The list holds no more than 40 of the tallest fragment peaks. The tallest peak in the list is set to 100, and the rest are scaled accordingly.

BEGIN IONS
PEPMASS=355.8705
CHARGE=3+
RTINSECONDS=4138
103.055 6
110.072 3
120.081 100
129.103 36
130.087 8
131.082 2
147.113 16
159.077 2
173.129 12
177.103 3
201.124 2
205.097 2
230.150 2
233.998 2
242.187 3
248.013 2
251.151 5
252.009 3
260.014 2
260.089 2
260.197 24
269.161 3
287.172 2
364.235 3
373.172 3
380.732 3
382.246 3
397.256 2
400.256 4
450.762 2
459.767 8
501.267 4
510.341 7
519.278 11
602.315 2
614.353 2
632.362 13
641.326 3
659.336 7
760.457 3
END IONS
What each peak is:
147.11: y1 +K
260.20: y2 +I
519.28: y5 +GSD
632.36: y6 +L
760.46: y7 +K
380.73: y7²⁺
459.77: y9²⁺ +GT
205.10: b2 +FG
129.10: y1-H2O
130.09: y1-NH3
242.19: y2-H2O
501.27: y5-H2O
614.35: y6-H2O
450.76: y9-H2O²⁺
177.10: a2
131.08: int GT-CO
159.08: int GT
230.15: int TK
260.09: int GSD
269.16: int GTK-H2O
287.17: int GTK
373.17: int LGSD
400.26: int GTKL
120.08: Imm-F
Hits:
1) FGTKLGSDIK (99%)
PTMs: none; Molecular formula: C48H80N12O15; Calculated monoisotopic mass: 1064.5866 Da; Intensity explained: 80%; From protein: 3-ketoacyl-CoA thiolase, mitochondrial (ACAA2, P42765); Order not fixed by the main ion series: G6-D8

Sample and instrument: Origin (species): Homo sapiens. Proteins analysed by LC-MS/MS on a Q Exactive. Conditions of this sample: method: Q Exactive, LC-MS/MS. The digest was prepared with trypsin. Spectra were acquired by HCD fragmentation.